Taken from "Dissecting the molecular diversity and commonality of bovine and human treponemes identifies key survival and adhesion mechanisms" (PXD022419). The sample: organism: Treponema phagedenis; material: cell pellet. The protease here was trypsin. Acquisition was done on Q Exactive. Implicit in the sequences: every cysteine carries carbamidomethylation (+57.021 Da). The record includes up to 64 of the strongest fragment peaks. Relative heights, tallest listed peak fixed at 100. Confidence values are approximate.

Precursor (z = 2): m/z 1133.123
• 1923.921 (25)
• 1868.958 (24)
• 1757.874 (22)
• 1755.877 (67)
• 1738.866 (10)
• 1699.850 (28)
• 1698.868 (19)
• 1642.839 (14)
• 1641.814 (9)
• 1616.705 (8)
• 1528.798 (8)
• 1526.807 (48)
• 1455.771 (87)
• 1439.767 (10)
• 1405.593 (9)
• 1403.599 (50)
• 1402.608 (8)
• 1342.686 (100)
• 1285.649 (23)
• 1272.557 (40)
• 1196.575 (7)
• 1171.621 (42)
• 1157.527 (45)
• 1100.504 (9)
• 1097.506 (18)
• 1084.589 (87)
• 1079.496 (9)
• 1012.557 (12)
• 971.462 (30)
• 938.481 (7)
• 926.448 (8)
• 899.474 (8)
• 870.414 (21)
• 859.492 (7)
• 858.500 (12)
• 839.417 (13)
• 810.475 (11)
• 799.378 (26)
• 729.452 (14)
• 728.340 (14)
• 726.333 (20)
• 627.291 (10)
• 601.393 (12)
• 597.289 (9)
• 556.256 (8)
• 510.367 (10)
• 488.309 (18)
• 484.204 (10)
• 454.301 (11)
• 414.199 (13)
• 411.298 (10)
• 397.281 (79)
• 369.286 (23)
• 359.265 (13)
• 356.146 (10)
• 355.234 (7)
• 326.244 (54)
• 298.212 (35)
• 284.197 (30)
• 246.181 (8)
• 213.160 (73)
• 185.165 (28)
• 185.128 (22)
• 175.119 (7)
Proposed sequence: IVIALGGN[+0.9840]ALGNSPEEQLELVK
Confidence in the match: 98%
Modifications: deamidation on N8 | Elemental formula: C100H169N25O34 | Theoretical neutral mass: 2264.2264 Da | Explained intensity: 64% | Backbone bonds with an ion: 16 of 21
Peak assignments: 1342.686 -> y12 | 1455.771 -> y13 | 1084.589 -> y9 | 397.281 -> b4 | 213.160 -> b2 | 1755.877 -> y17 | 326.244 -> b3 | 1526.807 -> y14 | 1171.621 -> y10 | 298.212 -> IAL internal | 284.197 -> VIA internal | 185.165 -> a2 | 1868.958 -> y18 | 369.286 -> a4 | 185.128 -> IA internal | 726.333 -> PEEQLE internal | 1698.868 -> y16 | 488.309 -> y4 | 729.452 -> y6 | 359.265 -> y3 | 601.393 -> y5 | 858.500 -> y7 | 810.475 -> b9 | 510.367 -> b5 | 484.204 -> PEEQ internal | 356.146 -> PEE internal | 597.289 -> PEEQL internal | 246.181 -> y2 | 355.234 -> IALG internal